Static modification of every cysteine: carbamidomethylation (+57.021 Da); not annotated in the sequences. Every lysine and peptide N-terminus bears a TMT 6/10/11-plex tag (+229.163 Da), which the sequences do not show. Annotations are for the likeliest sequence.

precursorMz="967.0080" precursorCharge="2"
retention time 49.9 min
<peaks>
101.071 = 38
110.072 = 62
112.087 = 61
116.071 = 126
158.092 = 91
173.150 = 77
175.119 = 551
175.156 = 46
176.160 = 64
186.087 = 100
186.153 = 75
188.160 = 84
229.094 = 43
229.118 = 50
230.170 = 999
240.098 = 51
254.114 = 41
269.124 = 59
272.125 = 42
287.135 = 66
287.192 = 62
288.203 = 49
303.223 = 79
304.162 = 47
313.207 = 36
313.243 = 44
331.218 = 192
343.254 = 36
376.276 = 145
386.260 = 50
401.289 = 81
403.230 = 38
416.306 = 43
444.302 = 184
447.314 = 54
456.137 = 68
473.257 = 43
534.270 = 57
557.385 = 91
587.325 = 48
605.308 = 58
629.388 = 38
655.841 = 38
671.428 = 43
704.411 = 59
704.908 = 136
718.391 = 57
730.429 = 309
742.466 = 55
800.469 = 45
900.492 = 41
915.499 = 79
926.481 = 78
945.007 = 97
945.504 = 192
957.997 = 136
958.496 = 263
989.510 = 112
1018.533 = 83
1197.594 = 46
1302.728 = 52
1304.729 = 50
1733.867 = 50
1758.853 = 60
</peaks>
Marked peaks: 175.12 [y1 +R], 288.20 [y2 +I], 401.29 [y3 +L], 1018.53 [y8], 331.22 [b1 +T], 444.30 [b2 +L], 557.39 [b3 +L], 671.43 [b4 +N], 800.47 [b5 +E], 915.50 [b6 +D], 158.09 [y1-17], 303.22 [a1], 416.31 [a2], 958.50 [precursor-17(2+)], 101.07 [immonium Q], 112.09 [immonium R-17], 230.17 [whole tag]
Call: TLLNEDQTCVELIR - 90%
Modified residues: only the fixed ones
Elemental formula: C79[13C]4H142N21[15N]O28S
Calculated monoisotopic mass: 1932.0189 Da
Mass error: -9.0 ppm
Bond coverage: 9 of 13
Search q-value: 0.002
Protein's organism: Mus musculus
Neutral mass: 1932.001 Da

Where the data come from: Species of origin: Mus musculus. Sample details: strain: C57BL/6 background; material: tibialis anterior muscle; health: mixed: healthy and Duchenne muscular dystrophy models; time: 80 weeks of age; multiplexed genotypes: wild type, mdx, mdx52 (3 mice each); fraction: IEF fraction 24. Protein digestion was performed with trypsin. MS/MS on Q Exactive, fragmentation by HCD.